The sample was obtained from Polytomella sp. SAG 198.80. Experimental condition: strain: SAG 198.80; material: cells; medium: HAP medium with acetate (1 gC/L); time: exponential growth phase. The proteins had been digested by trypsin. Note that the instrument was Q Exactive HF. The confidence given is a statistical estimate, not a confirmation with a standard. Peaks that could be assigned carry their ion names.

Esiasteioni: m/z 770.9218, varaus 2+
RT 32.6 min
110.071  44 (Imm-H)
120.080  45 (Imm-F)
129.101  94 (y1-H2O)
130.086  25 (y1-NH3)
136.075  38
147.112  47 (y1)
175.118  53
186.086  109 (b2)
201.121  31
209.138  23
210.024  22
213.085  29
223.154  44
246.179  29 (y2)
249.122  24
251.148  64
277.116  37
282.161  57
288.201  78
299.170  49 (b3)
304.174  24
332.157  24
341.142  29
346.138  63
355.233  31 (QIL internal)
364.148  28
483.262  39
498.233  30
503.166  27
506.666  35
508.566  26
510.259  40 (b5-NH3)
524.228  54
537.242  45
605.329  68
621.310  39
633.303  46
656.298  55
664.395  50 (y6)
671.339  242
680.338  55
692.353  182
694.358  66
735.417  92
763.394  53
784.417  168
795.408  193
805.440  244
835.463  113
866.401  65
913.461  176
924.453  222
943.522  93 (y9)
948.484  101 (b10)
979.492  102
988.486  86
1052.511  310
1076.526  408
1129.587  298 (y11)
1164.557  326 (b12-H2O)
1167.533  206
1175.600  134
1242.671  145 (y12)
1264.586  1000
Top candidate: GQILDAHAAAFSLVK - firm, 99%
Modifications: none | Elemental formula: C70H113N19O20 | Mass error: -7.7 ppm | Matched intensity: 23% | Cleavages seen: 8 of 14 | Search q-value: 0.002 | Protein match: Clathrin heavy chain (PPAR00522_LOCUS12783, A0A7S0V4E8) | Position in protein: 199-213 | Precursor neutral mass: 1539.829 Da